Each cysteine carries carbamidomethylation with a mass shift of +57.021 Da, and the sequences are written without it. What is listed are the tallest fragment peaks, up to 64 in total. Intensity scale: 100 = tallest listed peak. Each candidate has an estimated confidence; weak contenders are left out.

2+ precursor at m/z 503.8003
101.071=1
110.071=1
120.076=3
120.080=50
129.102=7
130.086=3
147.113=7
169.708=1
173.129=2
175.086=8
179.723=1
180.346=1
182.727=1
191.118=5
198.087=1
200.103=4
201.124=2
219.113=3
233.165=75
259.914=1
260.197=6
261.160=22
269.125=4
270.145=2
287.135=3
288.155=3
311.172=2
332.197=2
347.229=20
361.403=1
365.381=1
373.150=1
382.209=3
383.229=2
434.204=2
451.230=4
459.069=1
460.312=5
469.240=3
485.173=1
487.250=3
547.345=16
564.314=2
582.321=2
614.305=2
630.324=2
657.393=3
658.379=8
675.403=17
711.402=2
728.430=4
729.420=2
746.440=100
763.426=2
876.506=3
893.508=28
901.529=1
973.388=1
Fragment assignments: {"imm. Q": 101.071, "imm. F": 120.080, "y1-H2O": 129.102, "y1-NH3": 130.086, "y1": 147.113, "int(SI-CO)": 173.129, "int(FA-CO)": 191.118, "int(AQ)": 200.103, "int(SI)": 201.124, "int(FA)": 219.113, "a2": 233.165, "y2": 260.197, "b2": 261.160, "int(AQS-H2O)": 269.125, "int(SIS-H2O)": 270.145, "int(AQS)": 287.135, "int(SIS)": 288.155, "b3": 332.197, "y3": 347.229, "int(FAQS)": 434.204, "y4": 460.312, "y5": 547.345, "y6-H2O": 657.393, "y6-NH3": 658.379, "y6": 675.403, "y7-H2O": 728.430, "y7-NH3": 729.420, "y7": 746.440, "y8": 893.508}
Peptide call: LFAQSISLK (99%)
Modified residues: none; Calculated monoisotopic mass: 1005.5859 Da; Explained intensity: 87%; Backbone bonds with an ion: 8 of 8; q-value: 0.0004; Protein match: Phosphoenolpyruvate carboxykinase (ATP) (pckA, A5FK68); Measured neutral mass: 1005.586 Da; Cleavage: one end was not made by the enzyme; Residues the ladder does not order: none

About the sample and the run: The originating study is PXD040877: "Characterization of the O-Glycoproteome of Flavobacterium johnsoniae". Taxon: Flavobacterium johnsoniae UW101. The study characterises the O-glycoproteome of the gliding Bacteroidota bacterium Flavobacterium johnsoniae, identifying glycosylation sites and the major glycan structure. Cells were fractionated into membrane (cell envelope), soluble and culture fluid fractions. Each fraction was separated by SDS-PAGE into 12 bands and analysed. Experimental condition: strain: UW101; extract: SDS-PAGE gel bands, trypsin digest. Proteins were subjected to digestion with trypsin. Spectra from Orbitrap Fusion Lumos.